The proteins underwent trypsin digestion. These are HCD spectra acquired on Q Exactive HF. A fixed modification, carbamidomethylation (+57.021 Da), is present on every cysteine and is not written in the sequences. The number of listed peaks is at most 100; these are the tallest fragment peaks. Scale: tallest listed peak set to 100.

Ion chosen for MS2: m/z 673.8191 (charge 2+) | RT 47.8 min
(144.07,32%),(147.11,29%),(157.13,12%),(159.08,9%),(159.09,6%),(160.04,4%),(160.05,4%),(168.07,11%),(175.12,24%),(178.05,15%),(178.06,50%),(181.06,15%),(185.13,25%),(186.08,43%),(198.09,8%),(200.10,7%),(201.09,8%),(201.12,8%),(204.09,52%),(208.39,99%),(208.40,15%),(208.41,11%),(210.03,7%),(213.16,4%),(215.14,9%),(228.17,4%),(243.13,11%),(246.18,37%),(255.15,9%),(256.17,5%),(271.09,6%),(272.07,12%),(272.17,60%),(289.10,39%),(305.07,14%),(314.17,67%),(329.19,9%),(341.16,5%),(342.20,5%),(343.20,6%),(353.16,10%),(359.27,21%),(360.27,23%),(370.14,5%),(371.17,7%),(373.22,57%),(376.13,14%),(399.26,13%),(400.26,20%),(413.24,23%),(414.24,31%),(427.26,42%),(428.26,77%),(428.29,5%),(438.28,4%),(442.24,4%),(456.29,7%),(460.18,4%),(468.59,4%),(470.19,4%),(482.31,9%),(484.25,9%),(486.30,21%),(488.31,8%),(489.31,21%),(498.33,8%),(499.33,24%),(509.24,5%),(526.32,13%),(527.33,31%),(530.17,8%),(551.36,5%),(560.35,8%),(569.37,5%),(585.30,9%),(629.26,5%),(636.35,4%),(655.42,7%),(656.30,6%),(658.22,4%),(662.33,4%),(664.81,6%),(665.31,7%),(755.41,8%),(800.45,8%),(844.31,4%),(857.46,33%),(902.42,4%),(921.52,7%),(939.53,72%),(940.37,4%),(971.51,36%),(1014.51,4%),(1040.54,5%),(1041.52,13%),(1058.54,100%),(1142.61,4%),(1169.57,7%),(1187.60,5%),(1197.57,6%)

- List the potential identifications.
  CQSNGQWLTPR
Confidence in the match: 99%

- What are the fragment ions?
  175.12 = y1; 272.17 = y2; 373.22 = y3; 486.30 = y4; 800.45 = y6; 857.46 = y7; 971.51 = y8; 1058.54 = y9; 289.10 = b2; 376.13 = b3; 255.15 = y2-NH3; 1040.54 = y9-H2O; 1041.52 = y9-NH3; 1169.57 = y10-NH3; 271.09 = b2-H2O; 272.07 = b2-NH3; 530.17 = b5-NH3; 658.22 = b6-NH3; 844.31 = b7-NH3; 664.81 = p-H2O 2+; 159.09 = immonium W; 665.31 = p-H2O 2+ 13C

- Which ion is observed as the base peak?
  Assignment for m/z 1058.54: y9, i.e. the last 9 residues (SNGQWLTPR), charge 1+.

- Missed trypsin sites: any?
  No missed cleavages.

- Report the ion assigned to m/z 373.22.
  The annotation at m/z 373.22 is y3, which stands for the last 3 residues (TPR), charge 1+.

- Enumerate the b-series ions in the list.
  b2 and b3.